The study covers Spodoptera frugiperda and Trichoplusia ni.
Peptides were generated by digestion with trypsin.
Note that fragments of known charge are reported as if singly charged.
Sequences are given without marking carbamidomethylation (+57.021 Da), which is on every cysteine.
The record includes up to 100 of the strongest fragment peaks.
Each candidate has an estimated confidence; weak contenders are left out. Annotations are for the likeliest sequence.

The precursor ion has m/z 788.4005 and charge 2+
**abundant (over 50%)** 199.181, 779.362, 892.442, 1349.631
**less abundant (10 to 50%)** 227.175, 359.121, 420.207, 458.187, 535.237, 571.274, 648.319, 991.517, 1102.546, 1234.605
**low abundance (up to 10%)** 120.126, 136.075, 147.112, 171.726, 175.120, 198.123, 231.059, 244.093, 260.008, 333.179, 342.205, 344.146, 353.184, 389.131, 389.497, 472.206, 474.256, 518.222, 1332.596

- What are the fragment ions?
  y1 (147.112), y3 (333.179), y4 (420.207), y5 (535.237), y6 (648.319), y7 (779.362), y8 (892.442), y9 (991.517), y11 (1234.605), y12 (1349.631), b2 (227.175), b3 (342.205), y10-NH3 (1102.546), y12-NH3 (1332.596), a2 (199.181), DD internal (231.059), DQ internal (244.093), LDD internal (344.146), DDQ internal (359.121), DSGE internal (389.131), DDQV internal (458.187), LDDQ internal (472.206)

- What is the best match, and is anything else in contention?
  LLDDQVIMIDSGEK, 0.99

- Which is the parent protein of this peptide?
  Exonuclease mut-7 homolog (LOC113493517, A0A7E5VGA0, Trichoplusia ni), residues 377 to 390.

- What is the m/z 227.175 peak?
  At m/z 227.175: b2, corresponding to the first 2 residues (LL), charge 1+.

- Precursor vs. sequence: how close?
  Referenced to the computed m/z of 788.4004, the error is +0.2 ppm.